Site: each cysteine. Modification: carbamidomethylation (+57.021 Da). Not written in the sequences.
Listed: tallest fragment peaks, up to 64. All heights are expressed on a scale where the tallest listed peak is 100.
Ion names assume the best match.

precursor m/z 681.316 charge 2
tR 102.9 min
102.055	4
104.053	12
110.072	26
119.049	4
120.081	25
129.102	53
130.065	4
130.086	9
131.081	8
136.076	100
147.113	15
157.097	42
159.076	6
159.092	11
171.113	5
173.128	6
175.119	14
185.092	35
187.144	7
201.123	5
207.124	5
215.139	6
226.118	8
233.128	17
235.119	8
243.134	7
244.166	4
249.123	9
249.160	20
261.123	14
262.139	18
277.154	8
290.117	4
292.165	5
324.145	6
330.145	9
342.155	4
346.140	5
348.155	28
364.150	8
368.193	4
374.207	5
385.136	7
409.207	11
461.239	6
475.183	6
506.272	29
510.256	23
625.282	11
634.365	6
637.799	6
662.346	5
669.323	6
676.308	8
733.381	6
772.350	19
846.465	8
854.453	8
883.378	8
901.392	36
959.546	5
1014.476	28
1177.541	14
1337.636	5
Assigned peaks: 147.113 [y1 +K] | 262.139 [y2 +D] | 409.207 [y3 +F] | 510.256 [y4 +T] | 625.282 [y5 +D] | 772.350 [y6 +F] | 901.392 [y7 +E] | 1014.476 [y8 +L] | 1177.541 [y9 +Y] | 637.799 [y10++ +P] | 185.092 [b2 +SP] | 348.155 [b3 +Y] | 461.239 [b4 +L] | 129.102 [y1-H2O] | 130.086 [y1-NH3] | 883.378 [y7-H2O] | 330.145 [b3-H2O] | 157.097 [a2] | 215.139 [int(LE-CO)] | 233.128 [int(PY-CO)] | 243.134 [int(LE)] | 249.123 [int(TF)] | 249.160 [int(YL-CO)] | 261.123 [int(PY)] | 277.154 [int(YL)] | 346.140 [int(FDT-H2O)] | 364.150 [int(FDT)] | 374.207 [int(PYL)] | 102.055 [E immonium] | 120.081 [F immonium] | 136.076 [Y immonium]
Matches:
- SPYLEFDTFDK (secure, 99%)
Modified residues: none
Formula: C64H88N12O21
Monoisotopic mass: 1360.6187 Da
Cleavages seen: 10 of 10
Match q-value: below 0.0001
Protein match: Ribosome quality control complex subunit NEMF (LOC127360869, A0A8C4E9Y6)
Residues: 285-295
Species: Dicentrarchus labrax
Precursor neutral mass: 1360.617 Da
Order taken from the database: none

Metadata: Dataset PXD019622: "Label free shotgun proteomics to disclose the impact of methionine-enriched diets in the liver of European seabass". Taxon: Dicentrarchus labrax. Recorded for this sample: material: liver; time: 85 days of feeding. Digestion enzyme: trypsin. Data acquired on Q Exactive.